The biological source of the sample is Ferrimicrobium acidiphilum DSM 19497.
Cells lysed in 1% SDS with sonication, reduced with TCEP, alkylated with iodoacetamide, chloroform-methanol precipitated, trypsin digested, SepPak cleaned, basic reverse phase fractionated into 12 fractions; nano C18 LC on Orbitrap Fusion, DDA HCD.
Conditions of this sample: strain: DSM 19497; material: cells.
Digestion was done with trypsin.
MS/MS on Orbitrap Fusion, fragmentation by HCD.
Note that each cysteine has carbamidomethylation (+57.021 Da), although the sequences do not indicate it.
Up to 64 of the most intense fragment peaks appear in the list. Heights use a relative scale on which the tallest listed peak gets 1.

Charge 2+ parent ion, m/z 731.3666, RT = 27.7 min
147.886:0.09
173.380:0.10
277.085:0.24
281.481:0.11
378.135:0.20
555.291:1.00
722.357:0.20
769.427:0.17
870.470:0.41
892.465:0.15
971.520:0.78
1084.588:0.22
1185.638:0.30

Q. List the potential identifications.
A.
- M(ox)ETITTTIPAPDR: 99%

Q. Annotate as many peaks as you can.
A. 555.291 is y5; 769.427 is y7; 870.470 is y8; 971.520 is y9; 1084.588 is y10; 1185.638 is y11; 277.085 is b2; 378.135 is b3; 722.357 is precursor-H2O^2

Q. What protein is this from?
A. Uncharacterized protein (FEAC_28840, A0A0D8FQH0), residues 7 to 19.